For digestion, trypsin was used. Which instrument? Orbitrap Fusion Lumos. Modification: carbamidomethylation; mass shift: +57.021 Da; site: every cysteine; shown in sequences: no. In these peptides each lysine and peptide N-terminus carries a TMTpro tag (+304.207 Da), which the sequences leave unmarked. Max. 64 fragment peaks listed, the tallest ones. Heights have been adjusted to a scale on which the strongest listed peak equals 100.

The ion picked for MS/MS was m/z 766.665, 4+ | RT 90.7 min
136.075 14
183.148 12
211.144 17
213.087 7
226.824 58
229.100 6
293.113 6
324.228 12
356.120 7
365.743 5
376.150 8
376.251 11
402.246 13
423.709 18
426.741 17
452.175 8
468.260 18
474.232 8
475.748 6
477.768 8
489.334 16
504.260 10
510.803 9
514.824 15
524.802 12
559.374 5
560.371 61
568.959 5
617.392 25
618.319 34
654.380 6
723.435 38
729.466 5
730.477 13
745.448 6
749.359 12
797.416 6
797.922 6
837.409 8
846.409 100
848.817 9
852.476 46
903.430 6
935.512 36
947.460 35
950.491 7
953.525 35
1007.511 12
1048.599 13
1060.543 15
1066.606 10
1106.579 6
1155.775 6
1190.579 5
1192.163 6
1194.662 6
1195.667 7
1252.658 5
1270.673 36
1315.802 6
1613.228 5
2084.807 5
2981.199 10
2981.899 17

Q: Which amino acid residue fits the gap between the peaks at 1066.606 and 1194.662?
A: The spacing comes out at 128.056. That corresponds to glutamine (Q), residue mass 128.059.

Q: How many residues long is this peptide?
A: It contains 26 residues.

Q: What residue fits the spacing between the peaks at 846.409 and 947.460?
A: The gap amounts to 101.051; the matching residue is threonine (T) at residue mass 101.048.

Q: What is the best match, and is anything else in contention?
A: AIAYETIQLDNGSLPLLTPMSEVAGR
Probability correct: 99%

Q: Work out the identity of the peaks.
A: imm(Y) at 136.075 | int LP-CO at 183.148 | int LP at 211.144 | int PM at 229.100 | int YE at 293.113 | int LPL at 324.228 | b1 at 376.251 | y4 at 402.246 | y8 2+ at 423.709 | y9 2+ at 474.232 | b2 at 489.334 | b3 at 560.371 | y6 at 618.319 | b4 at 723.435 | y7 at 749.359 | y8 at 846.409 | b5 at 852.476 | b6-H2O at 935.512 | y9 at 947.460 | b6 at 953.525 | b7-H2O at 1048.599 | y10 at 1060.543 | b7 at 1066.606 | y21 2+ at 1106.579 | b8 at 1194.662 | b8 isotope at 1195.667 | y12 at 1270.673

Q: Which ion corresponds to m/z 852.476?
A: mz=852.476; ion=b5; description=the first 5 residues (AIAYE), charge 1+